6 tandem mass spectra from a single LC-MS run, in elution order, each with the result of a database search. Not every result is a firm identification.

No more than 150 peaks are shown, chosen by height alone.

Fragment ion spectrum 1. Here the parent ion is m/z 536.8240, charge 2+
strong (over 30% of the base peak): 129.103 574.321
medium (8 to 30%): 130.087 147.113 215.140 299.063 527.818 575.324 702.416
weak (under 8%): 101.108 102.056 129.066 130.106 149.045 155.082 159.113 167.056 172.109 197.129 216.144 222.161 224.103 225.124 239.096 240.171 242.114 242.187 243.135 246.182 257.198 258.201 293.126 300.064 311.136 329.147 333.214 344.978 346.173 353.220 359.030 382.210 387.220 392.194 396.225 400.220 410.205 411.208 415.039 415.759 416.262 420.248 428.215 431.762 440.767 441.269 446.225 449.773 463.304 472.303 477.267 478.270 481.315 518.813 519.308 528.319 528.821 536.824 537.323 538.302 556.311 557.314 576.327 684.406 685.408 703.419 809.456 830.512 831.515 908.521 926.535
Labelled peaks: 147.113 -> y1 +K, 246.182 -> y2 +V, 333.214 -> y3 +S, 420.248 -> y4 +S, 477.267 -> y5 +G, 574.321 -> y6 +P, 702.416 -> y7 +K, 830.512 -> y8 +K, 415.759 -> y8^2+, 472.303 -> y9^2+ +L, 243.135 -> b2 +EL, 926.535 -> b9, 129.103 -> y1-18, 130.087 -> y1-17, 556.311 -> y6-18, 684.406 -> y7-18, 225.124 -> b2-18, 353.220 -> b3-18, 481.315 -> b4-18, 809.456 -> b8-18, 908.521 -> b9-18, 102.056 -> a1, 215.140 -> a2, 527.818 -> precursor-18^2+, 536.824 -> precursor^2+, 155.082 -> internal PG, 224.103 -> internal PGS-18, 242.114 -> internal PGS, 242.187 -> internal LK, 257.198 -> internal KK, 329.147 -> internal PGSS, 428.215 -> internal PGSSV, 101.108 -> imm K, 130.106 -> y1-18 M+1, 216.144 -> a2 M+1, 258.201 -> internal KK M+1, 416.262 -> y8^2+ M+1, 478.270 -> y5 M+1, 528.319 -> precursor-18^2+ M+1, 528.821 -> precursor-18^2+ M+2, 537.323 -> precursor^2+ M+1, 557.314 -> y6-18 M+1, 575.324 -> y6 M+1, 576.327 -> y6 M+2, 685.408 -> y7-18 M+1, 703.419 -> y7 M+1, 831.515 -> y8 M+1
Putative IDs:
  ELKKPGSSVK (confidence 0.99)
Molecular formula: C47H85N13O15
Stretches of unproven order: none

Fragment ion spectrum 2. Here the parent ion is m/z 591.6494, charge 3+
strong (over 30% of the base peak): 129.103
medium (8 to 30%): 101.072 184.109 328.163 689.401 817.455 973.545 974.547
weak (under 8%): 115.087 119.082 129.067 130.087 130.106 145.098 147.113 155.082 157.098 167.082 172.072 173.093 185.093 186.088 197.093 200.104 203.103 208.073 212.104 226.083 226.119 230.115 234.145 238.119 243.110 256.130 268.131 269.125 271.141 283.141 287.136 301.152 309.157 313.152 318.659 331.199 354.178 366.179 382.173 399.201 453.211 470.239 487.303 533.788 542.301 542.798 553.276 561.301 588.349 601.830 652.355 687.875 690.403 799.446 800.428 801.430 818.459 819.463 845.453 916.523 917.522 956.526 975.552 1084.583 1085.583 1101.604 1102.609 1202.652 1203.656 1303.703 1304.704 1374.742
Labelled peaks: 147.113 -> y1 +K, 234.145 -> y2 +S, 331.199 -> y3 +P, 487.303 -> y4 +R, 588.349 -> y5 +T, 689.401 -> y6 +T, 817.455 -> y7 +Q, 916.523 -> y8 +V, 973.545 -> y9 +G, 1101.604 -> y10 +Q, 1202.652 -> y11 +T, 601.830 -> y11^2+, 1303.703 -> y12 +T, 652.355 -> y12^2+, 1374.742 -> y13 +A, 687.875 -> y13^2+, 157.098 -> b1 +[Carbamidomethyl]-V, 271.141 -> b2 +N, 328.163 -> b3 +G, 399.201 -> b4 +A, 470.239 -> b5 +A, 130.087 -> y1-17, 799.446 -> y7-18, 800.428 -> y7-17, 956.526 -> y9-17, 1084.583 -> y10-17, 542.301 -> y10-18^2+, 542.798 -> y10-17^2+, 382.173 -> b4-17, 453.211 -> b5-17, 553.276 -> b6-18, 129.103 -> a1, 129.067 -> internal GA, 145.098 -> internal AT-28, 155.082 -> internal AT-18, 167.082 -> internal PS-18, 172.072 -> internal NG, 173.093 -> internal AT, 185.093 -> internal PS, 186.088 -> internal QG, 200.104 -> internal GAA, 203.103 -> internal TT, 212.104 -> internal TQ-18, 230.115 -> internal TQ, 243.110 -> internal NGA, 269.125 -> internal TQG-18, 287.136 -> internal TQG, 301.152 -> internal GAAT, 101.072 -> imm Q, 130.106 -> a1 M+1, 690.403 -> y6 M+1, 801.430 -> y7-17 M+1, 818.459 -> y7 M+1, 819.463 -> y7 M+2, 917.522 -> y8 M+1, 974.547 -> y9 M+1, 975.552 -> y9 M+2, 1085.583 -> y10-17 M+1, 1102.609 -> y10 M+1, 1203.656 -> y11 M+1, 1304.704 -> y12 M+1
Putative IDs:
  [Carbamidomethyl]-VNGAATTQGVQTTRPSK (confidence 0.75)

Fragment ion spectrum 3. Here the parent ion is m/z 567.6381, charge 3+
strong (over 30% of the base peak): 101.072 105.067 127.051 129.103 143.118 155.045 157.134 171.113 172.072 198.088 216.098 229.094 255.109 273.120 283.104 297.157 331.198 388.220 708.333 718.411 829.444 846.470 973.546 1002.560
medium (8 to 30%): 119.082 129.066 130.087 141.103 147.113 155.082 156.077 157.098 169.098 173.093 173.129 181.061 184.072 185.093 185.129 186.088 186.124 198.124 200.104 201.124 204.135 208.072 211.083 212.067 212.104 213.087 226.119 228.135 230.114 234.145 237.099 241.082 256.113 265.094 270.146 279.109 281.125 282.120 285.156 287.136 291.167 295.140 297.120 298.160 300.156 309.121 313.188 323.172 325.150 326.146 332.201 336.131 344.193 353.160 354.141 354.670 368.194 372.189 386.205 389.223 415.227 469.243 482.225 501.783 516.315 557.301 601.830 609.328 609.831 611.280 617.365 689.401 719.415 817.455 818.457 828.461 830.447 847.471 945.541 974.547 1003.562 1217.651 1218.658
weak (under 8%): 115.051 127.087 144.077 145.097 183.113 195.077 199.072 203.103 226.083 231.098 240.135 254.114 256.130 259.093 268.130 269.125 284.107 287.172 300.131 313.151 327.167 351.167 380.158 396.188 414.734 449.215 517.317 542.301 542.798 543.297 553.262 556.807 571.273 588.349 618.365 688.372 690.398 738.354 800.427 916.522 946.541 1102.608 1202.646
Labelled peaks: 147.113 -> y1 +K, 234.145 -> y2 +S, 331.198 -> y3 +P, 516.315 -> y4 +K[Carbamidomethyl], 617.365 -> y5 +T, 718.411 -> y6 +T, 846.470 -> y7 +Q, 945.541 -> y8 +V, 1002.560 -> y9 +G, 501.783 -> y9^2+, 1217.651 -> y11 +SQ, 609.328 -> y11^2+, 172.072 -> b2 +GN, 229.094 -> b3 +G, 300.131 -> b4 +A, 129.103 -> y1-18, 130.087 -> y1-17, 313.188 -> y3-18, 157.098 -> y3-18^2+, 828.461 -> y7-18, 829.444 -> y7-17, 414.734 -> y7-18^2+, 415.227 -> y7-17^2+, 556.807 -> y10-18^2+, 557.301 -> y10-17^2+, 155.045 -> b2-17, 211.083 -> b3-18, 212.067 -> b3-17, 282.120 -> b4-18, 283.104 -> b4-17, 353.160 -> b5-18, 354.141 -> b5-17, 738.354 -> b9-18, 144.077 -> a2, 200.104 -> internal GAA, 255.109 -> internal SQG-18, 273.120 -> internal SQG, 285.156 -> internal QGV, 372.189 -> internal SQGV, 386.205 -> internal ISQG, 388.220 -> internal TTK[Carbamidomethyl], 101.072 -> imm Q, 256.113 -> internal SQG-18 M+1, 284.107 -> b4-17 M+1, 332.201 -> y3 M+1, 389.223 -> internal TTK[Carbamidomethyl] M+1, 517.317 -> y4 M+1, 609.831 -> y11^2+ M+1, 618.365 -> y5 M+1, 719.415 -> y6 M+1, 830.447 -> y7-17 M+1, 847.471 -> y7 M+1, 946.541 -> y8 M+1, 1003.562 -> y9 M+1, 1218.658 -> y11 M+1
Putative IDs:
  GNGAAISQGVQTTK[Carbamidomethyl]PSK (confidence 0.75)

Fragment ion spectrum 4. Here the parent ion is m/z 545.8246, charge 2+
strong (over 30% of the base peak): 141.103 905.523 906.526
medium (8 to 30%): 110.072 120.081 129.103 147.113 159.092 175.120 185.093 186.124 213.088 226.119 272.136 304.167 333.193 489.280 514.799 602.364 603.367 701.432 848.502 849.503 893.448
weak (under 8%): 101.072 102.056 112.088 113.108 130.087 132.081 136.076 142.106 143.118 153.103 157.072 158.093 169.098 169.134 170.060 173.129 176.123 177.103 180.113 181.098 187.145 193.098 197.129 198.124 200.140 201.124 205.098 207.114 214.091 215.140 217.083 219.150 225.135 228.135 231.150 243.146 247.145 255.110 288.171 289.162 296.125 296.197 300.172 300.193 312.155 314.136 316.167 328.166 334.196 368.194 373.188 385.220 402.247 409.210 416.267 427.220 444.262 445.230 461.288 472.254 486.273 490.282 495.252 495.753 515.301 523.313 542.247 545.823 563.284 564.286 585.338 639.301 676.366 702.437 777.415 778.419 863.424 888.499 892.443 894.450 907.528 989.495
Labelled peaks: 175.120 -> y1 +R, 289.162 -> y2 +N, 402.247 -> y3 +L, 701.432 -> y6 +VLS, 848.502 -> y7 +F, 905.523 -> y8 +G, 186.124 -> b1 +[Carbamidomethyl]-K, 243.146 -> b2 +G, 489.280 -> b4 +FV, 602.364 -> b5 +L, 158.093 -> y1-17, 272.136 -> y2-17, 385.220 -> y3-17, 888.499 -> y8-17, 444.262 -> y8-18^2+, 225.135 -> b2-18, 226.119 -> b2-17, 373.188 -> b3-17, 472.254 -> b4-17, 585.338 -> b5-17, 461.288 -> a4, 545.823 -> precursor^2+, 300.193 -> internal VLS, 304.167 -> internal GFV, 112.088 -> imm R-17, 120.081 -> imm F, 176.123 -> y1 M+1, 490.282 -> b4 M+1, 603.367 -> b5 M+1, 702.437 -> y6 M+1, 849.503 -> y7 M+1, 906.526 -> y8 M+1, 907.528 -> y8 M+2
Putative IDs:
  [Carbamidomethyl]-KGFVLSLNR (confidence 0.85)
Molecular formula: C49H83N15O13
Protein: Fetuin B (FETUB, F6RRV1)
Position in protein: 63-71
Taxon: Equus caballus
Stretches of unproven order: none

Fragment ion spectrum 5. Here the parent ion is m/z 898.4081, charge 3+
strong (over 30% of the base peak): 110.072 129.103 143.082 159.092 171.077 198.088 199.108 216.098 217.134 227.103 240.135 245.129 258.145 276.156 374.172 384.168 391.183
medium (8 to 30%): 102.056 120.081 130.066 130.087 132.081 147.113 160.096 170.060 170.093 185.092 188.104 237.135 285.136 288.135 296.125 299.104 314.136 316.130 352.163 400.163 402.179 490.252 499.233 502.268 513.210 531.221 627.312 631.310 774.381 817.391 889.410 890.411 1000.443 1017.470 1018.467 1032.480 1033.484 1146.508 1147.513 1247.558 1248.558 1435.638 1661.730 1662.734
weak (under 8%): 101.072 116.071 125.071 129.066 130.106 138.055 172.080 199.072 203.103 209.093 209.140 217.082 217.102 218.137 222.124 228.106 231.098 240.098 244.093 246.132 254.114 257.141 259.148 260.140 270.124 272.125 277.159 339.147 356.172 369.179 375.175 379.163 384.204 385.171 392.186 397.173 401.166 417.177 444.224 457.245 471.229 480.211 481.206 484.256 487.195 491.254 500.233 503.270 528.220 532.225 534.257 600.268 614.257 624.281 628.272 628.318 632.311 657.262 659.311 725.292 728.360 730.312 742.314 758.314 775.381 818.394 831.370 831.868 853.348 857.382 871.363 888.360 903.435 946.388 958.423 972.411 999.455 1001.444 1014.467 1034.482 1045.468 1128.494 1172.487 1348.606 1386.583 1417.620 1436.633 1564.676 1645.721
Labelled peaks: 147.113 -> y1 +K, 276.156 -> y2 +E, 391.183 -> y3 +D, 490.252 -> y4 +V, 627.312 -> y5 +H, 774.381 -> y6 +F, 889.410 -> y7 +D, 1017.470 -> y8 +Q, 1146.508 -> y9 +E, 1247.558 -> y10 +T, 624.281 -> y10^2+, 1348.606 -> y11 +T, 1435.638 -> y12 +S, 1564.676 -> y13 +E, 1661.730 -> y14 +P, 831.370 -> y14^2+, 216.098 -> b2 +[Carbamidomethyl]-GT, 402.179 -> b3 +W, 531.221 -> b4 +E, 659.311 -> b5 +K, 903.435 -> b7 +PF, 1032.480 -> b8 +E, 129.103 -> y1-18, 130.087 -> y1-17, 258.145 -> y2-18, 999.455 -> y8-18, 1000.443 -> y8-17, 1128.494 -> y9-18, 1417.620 -> y12-18, 198.088 -> b2-18, 384.168 -> b3-18, 513.210 -> b4-18, 1014.467 -> b8-18, 188.104 -> a2, 185.092 -> internal TT-18, 199.072 -> internal ES-18, 199.108 -> internal EP-28, 203.103 -> internal TT, 209.093 -> internal EP-18, 209.140 -> internal HV-28, 217.082 -> internal ES, 217.134 -> internal PF-28, 227.103 -> internal EP, 231.098 -> internal TE, 237.135 -> internal HV, 244.093 -> internal QD, 245.129 -> internal PF, 257.141 -> internal FH-28, 260.140 -> internal TW-28, 270.124 -> internal TW-18, 285.136 -> internal FH, 288.135 -> internal TW, 296.125 -> internal PES-18, 314.136 -> internal PES, 316.130 -> internal WE, 352.163 -> internal HVD, 374.172 -> internal PFE, 384.204 -> internal FHV, 400.163 -> internal DFH, 417.177 -> internal TWE, 444.224 -> internal WEK, 471.229 -> internal PFEP, 481.206 -> internal HVDE, 499.233 -> internal DFHV, 502.268 -> internal EKPF, 528.220 -> internal QDFH, 600.268 -> internal PFEPE, 101.072 -> imm Q, 102.056 -> imm E, 110.072 -> imm H, 120.081 -> imm F, 159.092 -> imm W, 130.106 -> y1-18 M+1, 160.096 -> imm W M+1, 217.102 -> b2 M+1, 218.137 -> internal PF-28 M+1, 228.106 -> internal EP M+1, 246.132 -> internal PF M+1, 259.148 -> y2-18 M+1, 277.159 -> y2 M+1, 375.175 -> internal PFE M+1, 385.171 -> b3-18 M+1, 392.186 -> y3 M+1, 401.166 -> internal DFH M+1, 491.254 -> y4 M+1, 500.233 -> internal DFHV M+1, 503.270 -> internal EKPF M+1, 532.225 -> b4 M+1, 628.318 -> y5 M+1, 775.381 -> y6 M+1, 831.868 -> y14^2+ M+1, 890.411 -> y7 M+1, 1001.444 -> y8-17 M+1, 1018.467 -> y8 M+1, 1033.484 -> b8 M+1, 1034.482 -> b8 M+2, 1147.513 -> y9 M+1, 1248.558 -> y10 M+1, 1436.633 -> y12 M+1, 1662.734 -> y14 M+1
Putative IDs:
  [Carbamidomethyl]-GTWEKPFEPESTTEQDFHVDEK (confidence 0.70)

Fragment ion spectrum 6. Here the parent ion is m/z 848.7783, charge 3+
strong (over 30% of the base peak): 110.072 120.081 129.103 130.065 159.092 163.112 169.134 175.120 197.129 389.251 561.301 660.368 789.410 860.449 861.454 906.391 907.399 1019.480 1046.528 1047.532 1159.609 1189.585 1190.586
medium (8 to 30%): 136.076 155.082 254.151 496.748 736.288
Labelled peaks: 175.120 -> y1 +R, 389.251 -> y3 +TI, 561.301 -> y5 +GD, 660.368 -> y6 +V, 789.410 -> y7 +E, 860.449 -> y8 +A, 1046.528 -> y9 +W, 1159.609 -> y10 +I, 155.082 -> b2 +GP, 736.288 -> b6, 906.391 -> b8 +LG, 1019.480 -> b9 +I, 1189.585 -> b11 +LG, 169.134 -> internal PV-28, 197.129 -> internal PV, 254.151 -> internal GPV, 110.072 -> imm H, 159.092 -> imm W, 861.454 -> y8 M+1, 907.399 -> b8 M+1, 1047.532 -> y9 M+1, 1190.586 -> b11 M+1
Putative IDs:
  GPEEEH[Carbamidomethyl]LGILGPVIWAEVGDTIR (confidence 0.35)
  GPE[Carbamidomethyl]EEHLGILGPVIWAEVGDTIR (confidence 0.10)
  GPEEE[Carbamidomethyl]HLGILGPVIWAEVGDTIR (confidence 0.10)
  GPEE[Carbamidomethyl]EHLGILGPVIWAEVGDTIR (confidence 0.10)

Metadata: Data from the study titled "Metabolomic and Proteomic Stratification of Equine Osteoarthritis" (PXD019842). The analysed material came from Equus caballus. Proteins were subjected to digestion with trypsin. Mass spectrometer used: Q Exactive.